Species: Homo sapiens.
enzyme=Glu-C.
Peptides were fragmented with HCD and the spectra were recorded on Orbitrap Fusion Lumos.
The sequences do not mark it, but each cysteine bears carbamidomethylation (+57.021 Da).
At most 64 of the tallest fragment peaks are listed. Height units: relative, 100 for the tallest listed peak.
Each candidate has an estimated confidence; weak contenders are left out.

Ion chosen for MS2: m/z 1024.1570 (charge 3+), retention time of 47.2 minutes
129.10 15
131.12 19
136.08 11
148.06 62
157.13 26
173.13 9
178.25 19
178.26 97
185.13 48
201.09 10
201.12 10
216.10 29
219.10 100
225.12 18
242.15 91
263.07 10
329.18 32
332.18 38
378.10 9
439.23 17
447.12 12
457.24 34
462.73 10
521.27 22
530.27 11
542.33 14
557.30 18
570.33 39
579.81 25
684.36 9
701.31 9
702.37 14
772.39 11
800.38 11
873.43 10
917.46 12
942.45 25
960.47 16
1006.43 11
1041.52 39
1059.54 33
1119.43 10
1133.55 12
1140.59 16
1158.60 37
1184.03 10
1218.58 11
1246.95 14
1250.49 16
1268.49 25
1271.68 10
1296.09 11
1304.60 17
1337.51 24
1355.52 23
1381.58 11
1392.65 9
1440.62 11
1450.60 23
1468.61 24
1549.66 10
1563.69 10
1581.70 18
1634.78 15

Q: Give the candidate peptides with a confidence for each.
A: LQSQISDTSVVLSMDNSRSLDM(+15.99)DSIIAE
Probability correct: 90%
Next best: LQSQISDTSVVLSM(+15.99)DNSRSLDMDSIIAE (confidence 10%)
Positional isomers that this scan does not fully resolve.

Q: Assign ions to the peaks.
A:
m/z 148.06: y1
m/z 157.13: int. IA-CO
m/z 173.13: int. IS-CO
m/z 185.13: int. IA
m/z 201.09: y2-H2O
m/z 201.12: int. IS
m/z 216.10: int. QS
m/z 219.10: y2
m/z 225.12: b2-NH3
m/z 242.15: b2
m/z 263.07: int. DM(+15.99)
m/z 329.18: b3
m/z 332.18: y3
m/z 378.10: int. DM(+15.99)D
m/z 439.23: b4-H2O
m/z 457.24: b4
m/z 542.33: a5
m/z 570.33: b5
m/z 772.39: b7
m/z 873.43: b8
m/z 942.45: b9-H2O
m/z 960.47: b9
m/z 1041.52: b10-H2O
m/z 1059.54: b10
m/z 1140.59: b11-H2O
m/z 1158.60: b11
m/z 1271.68: b12
m/z 1304.60: b24-H2O 2+
m/z 1563.69: y14-H2O
m/z 1581.70: y14

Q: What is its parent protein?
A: Keratin, type II cytoskeletal 8 (KRT8, P05787), residues 235 to 262.